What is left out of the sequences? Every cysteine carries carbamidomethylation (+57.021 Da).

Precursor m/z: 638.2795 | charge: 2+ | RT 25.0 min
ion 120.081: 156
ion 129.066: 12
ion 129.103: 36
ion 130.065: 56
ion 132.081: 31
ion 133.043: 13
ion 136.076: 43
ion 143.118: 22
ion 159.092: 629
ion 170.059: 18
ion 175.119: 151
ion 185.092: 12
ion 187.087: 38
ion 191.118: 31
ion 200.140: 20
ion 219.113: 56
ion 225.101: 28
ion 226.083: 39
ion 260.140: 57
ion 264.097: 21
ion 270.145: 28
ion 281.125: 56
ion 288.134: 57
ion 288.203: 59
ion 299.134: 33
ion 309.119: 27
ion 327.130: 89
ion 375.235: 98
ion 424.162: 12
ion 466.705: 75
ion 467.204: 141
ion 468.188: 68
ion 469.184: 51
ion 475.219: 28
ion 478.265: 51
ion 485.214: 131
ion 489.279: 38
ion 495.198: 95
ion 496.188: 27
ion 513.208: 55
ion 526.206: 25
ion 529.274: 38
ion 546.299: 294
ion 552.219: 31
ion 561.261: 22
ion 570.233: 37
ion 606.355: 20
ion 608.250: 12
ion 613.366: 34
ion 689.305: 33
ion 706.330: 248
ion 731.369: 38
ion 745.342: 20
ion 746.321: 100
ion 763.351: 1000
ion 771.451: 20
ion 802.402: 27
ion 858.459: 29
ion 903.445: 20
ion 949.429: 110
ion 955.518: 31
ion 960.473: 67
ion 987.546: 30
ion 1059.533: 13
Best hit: (pyro)-QNTWGCGNSLR
How sure: 99%
PTMs: cyclisation to pyroglutamate on the N-terminus
Calculated monoisotopic mass: 1274.5462 Da
Share of listed intensity explained: 72%
From protein: Prelamin-A/C (LMNA, P02545)
Protein positions: 517-527
Protein's organism: Homo sapiens
Observed mass: 1274.544 Da
Residues the ladder does not order: Q1-N2
Marked peaks:
133.04	Imm-C(cam)
159.09	Imm-W
175.12	y1
226.08	b2
260.14	int. TW-CO
288.13	int. TW
288.20	y2
299.13	a3
309.12	b3-H2O
327.13	b3
375.24	y3
466.71	y8-NH3^2
475.22	y8^2
485.21	a4
489.28	y4
495.20	b4-H2O
513.21	b4
529.27	y5-NH3
546.30	y5
552.22	b5-H2O
570.23	b5
689.31	y6-NH3
706.33	y6
745.34	y7-H2O
746.32	y7-NH3
763.35	y7
949.43	y8

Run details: The sample was sourced from Homo sapiens. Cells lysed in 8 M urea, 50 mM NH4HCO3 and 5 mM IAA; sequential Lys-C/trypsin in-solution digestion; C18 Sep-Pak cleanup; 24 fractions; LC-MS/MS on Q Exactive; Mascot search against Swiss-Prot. Recorded for this sample: run type: fraction series; strain: MHCC97H; material: cells; health: hepatocellular carcinoma; method: Q Exactive, data-dependent LC-MS/MS; fraction: fraction 3. Fragmentation | HCD.